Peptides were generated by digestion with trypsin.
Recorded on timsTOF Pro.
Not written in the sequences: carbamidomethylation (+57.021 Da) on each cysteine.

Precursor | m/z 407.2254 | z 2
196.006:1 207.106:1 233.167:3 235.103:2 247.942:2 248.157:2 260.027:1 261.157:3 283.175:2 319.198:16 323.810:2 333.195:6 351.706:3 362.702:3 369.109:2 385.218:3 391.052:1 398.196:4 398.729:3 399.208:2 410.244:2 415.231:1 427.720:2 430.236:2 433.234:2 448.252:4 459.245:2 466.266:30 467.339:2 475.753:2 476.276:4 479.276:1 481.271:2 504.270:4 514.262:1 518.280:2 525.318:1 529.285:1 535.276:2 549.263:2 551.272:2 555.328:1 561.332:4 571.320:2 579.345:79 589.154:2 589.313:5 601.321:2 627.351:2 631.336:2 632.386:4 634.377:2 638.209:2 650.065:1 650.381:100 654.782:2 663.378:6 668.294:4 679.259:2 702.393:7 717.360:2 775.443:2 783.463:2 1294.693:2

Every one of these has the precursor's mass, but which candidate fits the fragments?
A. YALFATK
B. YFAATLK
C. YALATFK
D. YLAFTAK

A, which is YALFATK.

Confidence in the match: 0.99
Peak identities: 235.103 is b2, 248.157 is y2, 261.157 is int. LF, 319.198 is y3, 448.252 is y4-H2O, 466.266 is y4, 561.332 is y5-H2O, 579.345 is y5, 632.386 is y6-H2O, 650.381 is y6